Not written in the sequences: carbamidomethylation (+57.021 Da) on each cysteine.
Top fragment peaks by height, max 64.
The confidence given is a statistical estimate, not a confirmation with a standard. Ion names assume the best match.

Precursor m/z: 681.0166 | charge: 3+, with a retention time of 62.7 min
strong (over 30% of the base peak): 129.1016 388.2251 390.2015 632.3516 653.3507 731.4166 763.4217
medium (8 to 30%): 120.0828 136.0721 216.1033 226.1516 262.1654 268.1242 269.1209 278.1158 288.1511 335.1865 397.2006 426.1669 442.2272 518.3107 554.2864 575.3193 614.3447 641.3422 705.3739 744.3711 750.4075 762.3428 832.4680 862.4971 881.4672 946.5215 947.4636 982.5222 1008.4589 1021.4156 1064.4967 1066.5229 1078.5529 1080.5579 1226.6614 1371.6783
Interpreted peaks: 120.08: immonium F, 426.17: int(YFD), 518.31: y5, 554.29: b5, 575.32: y6, 614.34: y7-H2O, 632.35: y7, 653.35: b6, 731.42: y8, 744.37: y14 2+, 832.47: y9
Rank 1: [Acetyl]-ATNPKVYFDMTVGGKSAGR
ID confidence: 0.90
Mods: acetylation on the N-terminus
Chemical formula: C89H141N25O28S
Precursor mass error: +8.9 ppm
Explained intensity: 35%
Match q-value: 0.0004
Protein match: Peptidyl-prolyl cis-trans isomerase CYP19-1 (CYP19-1, Q38900)
Protein positions: 2-20
Neutral mass: 2040.028 Da

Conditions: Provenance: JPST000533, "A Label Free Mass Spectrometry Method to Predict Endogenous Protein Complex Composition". Taxonomy: Arabidopsis thaliana. Digested with trypsin.